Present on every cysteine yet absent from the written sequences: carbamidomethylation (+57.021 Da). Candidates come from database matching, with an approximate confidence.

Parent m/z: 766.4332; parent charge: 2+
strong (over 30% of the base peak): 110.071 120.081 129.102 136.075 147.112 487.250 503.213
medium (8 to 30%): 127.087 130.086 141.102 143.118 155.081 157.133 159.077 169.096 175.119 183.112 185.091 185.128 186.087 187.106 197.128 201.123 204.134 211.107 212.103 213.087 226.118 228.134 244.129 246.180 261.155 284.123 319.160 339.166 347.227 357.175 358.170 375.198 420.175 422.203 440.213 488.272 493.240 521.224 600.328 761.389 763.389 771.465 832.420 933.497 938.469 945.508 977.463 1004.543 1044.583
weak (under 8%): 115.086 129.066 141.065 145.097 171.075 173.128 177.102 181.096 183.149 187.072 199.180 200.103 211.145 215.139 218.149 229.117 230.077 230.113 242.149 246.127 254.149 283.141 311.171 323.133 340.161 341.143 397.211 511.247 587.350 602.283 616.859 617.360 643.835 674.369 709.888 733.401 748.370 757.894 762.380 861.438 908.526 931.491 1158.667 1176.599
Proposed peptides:
#1 LADGGPLHALVINNK: 99%
Monoisotopic mass: 1530.8518 Da; Error: +0.0 ppm; Explained intensity: 37%; Source protein: Uncharacterized protein (PHATRDRAFT_12762, B7G0P4); Species: Phaeodactylum tricornutum; Measured neutral mass: 1530.852 Da; Stretches of unproven order: G5-P6
Identified fragments:
* 147.11 = y1
* 261.16 = y2
* 375.20 = y3
* 587.35 = y5
* 771.47 = y7
* 908.53 = y8
* 616.86 = y12 2+
* 674.37 = y13 2+
* 709.89 = y14 2+
* 185.13 = b2
* 357.18 = b4
* 511.25 = b6
* 761.39 = b8
* 832.42 = b9
* 945.51 = b10
* 1044.58 = b11
* 129.10 = y1-H2O
* 130.09 = y1-NH3
* 244.13 = y2-NH3
* 358.17 = y3-NH3
* 1158.67 = y11-NH3
* 339.17 = b4-H2O
* 493.24 = b6-H2O
* 157.13 = a2
* 733.40 = a8
* 212.10 = int. GGP
* 230.08 = int. DGG
* 110.07 = imm. H
* 617.36 = y12 2+ isotope

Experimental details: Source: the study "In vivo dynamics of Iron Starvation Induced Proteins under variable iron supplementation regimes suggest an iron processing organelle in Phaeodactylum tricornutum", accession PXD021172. Source organism: Phaeodactylum tricornutum. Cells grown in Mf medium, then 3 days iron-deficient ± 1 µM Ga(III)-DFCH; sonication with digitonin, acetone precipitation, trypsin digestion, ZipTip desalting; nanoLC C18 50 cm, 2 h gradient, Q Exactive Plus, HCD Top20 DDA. Conditions of this sample: material: cells. Proteolytic enzyme: trypsin. Acquired on Q Exactive Plus.